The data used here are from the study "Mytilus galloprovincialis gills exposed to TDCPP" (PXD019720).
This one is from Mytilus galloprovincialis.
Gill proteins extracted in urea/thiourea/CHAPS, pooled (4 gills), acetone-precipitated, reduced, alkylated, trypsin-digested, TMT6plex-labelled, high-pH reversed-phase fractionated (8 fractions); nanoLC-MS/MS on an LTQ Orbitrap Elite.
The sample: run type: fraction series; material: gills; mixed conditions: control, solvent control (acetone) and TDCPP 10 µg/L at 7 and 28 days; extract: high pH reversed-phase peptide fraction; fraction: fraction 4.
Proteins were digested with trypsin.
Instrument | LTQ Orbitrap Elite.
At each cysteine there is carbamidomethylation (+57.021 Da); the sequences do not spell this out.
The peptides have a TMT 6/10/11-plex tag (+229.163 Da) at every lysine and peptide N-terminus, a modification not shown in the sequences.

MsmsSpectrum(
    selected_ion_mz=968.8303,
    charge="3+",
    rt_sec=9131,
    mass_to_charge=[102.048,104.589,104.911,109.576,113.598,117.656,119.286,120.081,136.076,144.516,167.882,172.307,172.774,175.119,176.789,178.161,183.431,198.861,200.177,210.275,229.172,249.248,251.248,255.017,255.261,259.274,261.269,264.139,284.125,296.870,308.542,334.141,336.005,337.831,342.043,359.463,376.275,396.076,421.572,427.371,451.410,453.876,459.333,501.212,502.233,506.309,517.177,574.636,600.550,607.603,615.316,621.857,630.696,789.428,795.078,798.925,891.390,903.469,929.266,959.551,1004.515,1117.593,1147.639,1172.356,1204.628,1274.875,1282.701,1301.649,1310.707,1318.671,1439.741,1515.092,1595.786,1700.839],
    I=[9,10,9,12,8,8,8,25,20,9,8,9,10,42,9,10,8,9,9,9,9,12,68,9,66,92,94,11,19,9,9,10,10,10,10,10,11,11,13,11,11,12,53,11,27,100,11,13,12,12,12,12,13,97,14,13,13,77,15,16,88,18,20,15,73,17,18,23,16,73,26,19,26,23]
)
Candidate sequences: none found
Precursor neutral mass: 2903.469 Da